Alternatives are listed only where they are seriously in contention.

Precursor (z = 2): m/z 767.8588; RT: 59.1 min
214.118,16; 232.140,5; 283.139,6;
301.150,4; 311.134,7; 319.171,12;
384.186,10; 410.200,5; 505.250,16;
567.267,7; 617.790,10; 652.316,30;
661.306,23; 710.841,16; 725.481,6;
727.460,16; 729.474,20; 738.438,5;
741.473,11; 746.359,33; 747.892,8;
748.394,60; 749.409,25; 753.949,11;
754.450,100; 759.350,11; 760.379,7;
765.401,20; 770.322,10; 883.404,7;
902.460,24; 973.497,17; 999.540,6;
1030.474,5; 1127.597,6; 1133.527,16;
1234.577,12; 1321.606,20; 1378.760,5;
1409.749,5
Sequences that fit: {"[+43.0058]-AVSTC[+57.0215]AHLFWSGR": "90%"}
Elemental formula: C67H99N21O19S
Mass error: -7.6 ppm
Matched intensity: 47%
Bonds covered: 11 of 12
Protein match: Vacuolar protein sorting-associated protein 35 (VPS35, Q96QK1)
Location: 669-681
What each peak is:
| m/z | ion |
|---|---|
| 214.118 | b2 |
| 232.140 | y2 |
| 283.139 | b3-H2O |
| 301.150 | b3 |
| 319.171 | y3 |
| 384.186 | b4-H2O |
| 505.250 | y4 |
| 567.267 | y9++ |
| 617.790 | y10++ |
| 652.316 | y5 |
| 661.306 | y11++ |
| 710.841 | y12++ |
| 759.350 | parent-NH3++ |
| 765.401 | y6 |
| 770.322 | b7 |
| 883.404 | b8 |
| 902.460 | y7 |
| 973.497 | y8 |
| 1030.474 | b9 |
| 1133.527 | y9 |
| 1234.577 | y10 |
| 1321.606 | y11 |

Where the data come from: Organism: Homo sapiens. Recorded for this sample: strain: BT-474; material: cultured breast cancer cells; extract: full proteome, hydrophilic strong anion exchange fractionation; fraction: 2. Peptides were produced with trypsin as the protease. Fragmentation: HCD.